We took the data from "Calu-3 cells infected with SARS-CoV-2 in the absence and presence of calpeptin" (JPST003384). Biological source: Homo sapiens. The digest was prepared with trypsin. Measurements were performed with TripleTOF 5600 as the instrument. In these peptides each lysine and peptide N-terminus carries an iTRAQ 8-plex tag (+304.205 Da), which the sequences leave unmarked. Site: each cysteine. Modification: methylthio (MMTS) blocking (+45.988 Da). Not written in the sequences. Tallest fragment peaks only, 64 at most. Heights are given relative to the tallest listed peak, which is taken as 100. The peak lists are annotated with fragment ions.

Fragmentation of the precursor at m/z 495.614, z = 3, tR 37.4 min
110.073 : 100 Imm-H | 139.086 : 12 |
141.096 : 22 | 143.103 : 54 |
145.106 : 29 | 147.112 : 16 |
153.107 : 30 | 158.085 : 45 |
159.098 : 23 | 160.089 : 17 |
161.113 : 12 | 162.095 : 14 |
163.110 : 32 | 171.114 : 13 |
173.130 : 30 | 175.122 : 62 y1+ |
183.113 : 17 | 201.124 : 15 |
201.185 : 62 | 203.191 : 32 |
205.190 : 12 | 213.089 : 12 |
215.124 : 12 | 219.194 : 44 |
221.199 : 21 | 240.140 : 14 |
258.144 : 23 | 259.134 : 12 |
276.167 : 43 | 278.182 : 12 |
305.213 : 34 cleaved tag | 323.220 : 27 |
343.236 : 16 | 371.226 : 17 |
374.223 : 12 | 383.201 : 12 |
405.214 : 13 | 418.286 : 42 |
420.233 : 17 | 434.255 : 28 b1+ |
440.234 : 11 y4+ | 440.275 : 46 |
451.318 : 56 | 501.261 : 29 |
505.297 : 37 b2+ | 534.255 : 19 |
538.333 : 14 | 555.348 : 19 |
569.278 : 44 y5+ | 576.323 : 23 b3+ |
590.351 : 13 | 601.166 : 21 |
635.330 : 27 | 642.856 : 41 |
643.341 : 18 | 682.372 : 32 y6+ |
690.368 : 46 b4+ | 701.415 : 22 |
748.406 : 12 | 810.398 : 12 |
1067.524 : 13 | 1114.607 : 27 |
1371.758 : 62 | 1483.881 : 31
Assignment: EAANLLEGHAR
How sure: 0.90
PTMs: only the fixed ones | Elemental formula: C56[13C]7H105N20[15N]O20 | Theoretical neutral mass: 1483.8050 Da | Cleavages seen: 8 of 10 | Source protein: Golgi integral membrane protein 4 (GOLIM4, O00461) | Observed mass: 1483.820 Da